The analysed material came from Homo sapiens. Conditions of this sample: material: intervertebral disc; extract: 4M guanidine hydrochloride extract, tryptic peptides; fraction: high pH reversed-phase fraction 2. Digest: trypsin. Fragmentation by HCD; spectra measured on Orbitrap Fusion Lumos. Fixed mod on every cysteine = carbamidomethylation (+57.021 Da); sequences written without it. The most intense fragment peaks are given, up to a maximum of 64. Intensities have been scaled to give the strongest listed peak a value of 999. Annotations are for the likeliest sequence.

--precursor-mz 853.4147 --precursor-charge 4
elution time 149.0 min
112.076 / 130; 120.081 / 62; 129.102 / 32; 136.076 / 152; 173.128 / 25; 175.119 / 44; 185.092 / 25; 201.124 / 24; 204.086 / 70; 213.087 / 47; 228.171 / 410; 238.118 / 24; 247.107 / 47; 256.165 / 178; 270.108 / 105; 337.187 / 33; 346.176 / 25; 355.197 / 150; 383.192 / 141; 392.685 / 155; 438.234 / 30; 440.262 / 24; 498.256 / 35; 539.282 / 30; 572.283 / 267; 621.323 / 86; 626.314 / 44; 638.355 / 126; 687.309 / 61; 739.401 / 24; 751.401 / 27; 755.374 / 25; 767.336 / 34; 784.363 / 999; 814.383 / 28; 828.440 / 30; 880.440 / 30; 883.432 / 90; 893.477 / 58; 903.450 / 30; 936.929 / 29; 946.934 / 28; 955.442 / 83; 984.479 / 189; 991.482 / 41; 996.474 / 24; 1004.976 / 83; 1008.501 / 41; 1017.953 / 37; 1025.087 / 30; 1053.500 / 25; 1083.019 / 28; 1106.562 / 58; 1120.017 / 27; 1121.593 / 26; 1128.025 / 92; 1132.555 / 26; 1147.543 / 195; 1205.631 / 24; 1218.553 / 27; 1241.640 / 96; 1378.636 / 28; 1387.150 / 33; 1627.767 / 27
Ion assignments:
175.119  y1 +R
572.283  y4 +SYF
687.309  y5 +D
784.363  y6 +P
392.685  y6^2
883.432  y7 +V
984.479  y8 +T
1147.543  y9 +Y
1017.953  y16^2
1387.150  y23^2
1627.767  y28^2
256.165  b2 +K[+27.9949]V
638.355  b6
893.477  b9 +PSA
1083.019  b19^2
1132.555  b20^2 +V
755.374  b20^3
767.336  y6-17
1378.636  y23-17^2
621.323  b6-17
438.234  b9-18^2
129.102  a1
228.171  a2
173.128  internal TV-28
185.092  internal PS
201.124  internal TV
213.087  internal PD
270.108  internal PDG
355.197  internal GLPS
383.192  internal PDGL
498.256  internal PSALE
626.314  internal PSALEQ
120.081  immonium F
136.076  immonium Y
Candidate sequences:
1) K[+27.9949]VPDGLPSALEQLYMEHNNVYTVPDSYFR, doubtful, 20%
2) [+27.9949]-KVPDGLPSALEQLYMEHNNVYTVPDSYFR, doubtful, 15%
3) another sequence or form, leaning, 65%
Precursor neutral mass: 3409.630 Da